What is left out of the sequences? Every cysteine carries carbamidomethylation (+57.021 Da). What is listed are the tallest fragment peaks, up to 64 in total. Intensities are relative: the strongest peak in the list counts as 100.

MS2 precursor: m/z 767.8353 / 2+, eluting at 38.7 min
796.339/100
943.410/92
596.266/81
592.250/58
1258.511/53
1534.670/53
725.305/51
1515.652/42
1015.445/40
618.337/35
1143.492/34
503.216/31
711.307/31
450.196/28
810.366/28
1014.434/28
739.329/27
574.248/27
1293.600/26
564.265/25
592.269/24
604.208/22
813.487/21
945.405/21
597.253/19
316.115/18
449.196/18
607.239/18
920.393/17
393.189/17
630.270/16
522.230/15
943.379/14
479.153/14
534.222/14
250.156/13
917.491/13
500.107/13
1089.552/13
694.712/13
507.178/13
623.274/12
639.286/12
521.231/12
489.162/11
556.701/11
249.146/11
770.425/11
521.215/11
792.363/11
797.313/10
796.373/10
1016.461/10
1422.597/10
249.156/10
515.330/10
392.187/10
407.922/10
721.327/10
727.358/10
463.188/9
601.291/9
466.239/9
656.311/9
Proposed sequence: LYDEAFAEFCNR
How sure: 99%
Molecular formula: C68H95N17O22S
Calculated mass: 1533.6558 Da
Mass error: +0.1 ppm
Explained intensity: 52%
Bond coverage: 9 of 11
Protein: Methyltransferase (CCNA_01069, A0A0H3C8J9)
Position in protein: 94-105
Order not fixed by the main ion series: C10-R12
Peak assignments: a2 249.156, int(DEA) 316.115, b3 392.187, y3 449.196, b4-H2O 503.216, b4 521.231, a5 564.265, b5-H2O 574.248, b5 592.269, y4 596.266, y11++ 711.307, b6-H2O 721.327, y5 725.305, b6 739.329, b7-H2O 792.363, y6 796.339, b7 810.366, y7 943.410, y8 1014.434, y9 1143.492, y10 1258.511, precursor 1534.670

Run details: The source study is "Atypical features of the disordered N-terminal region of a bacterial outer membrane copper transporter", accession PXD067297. The specimen is from Caulobacter vibrioides NA1000. Conditions of this sample: strain: NA1000; medium: PYE. Enzymatic digestion was performed using trypsin. Data were collected on timsTOF Pro.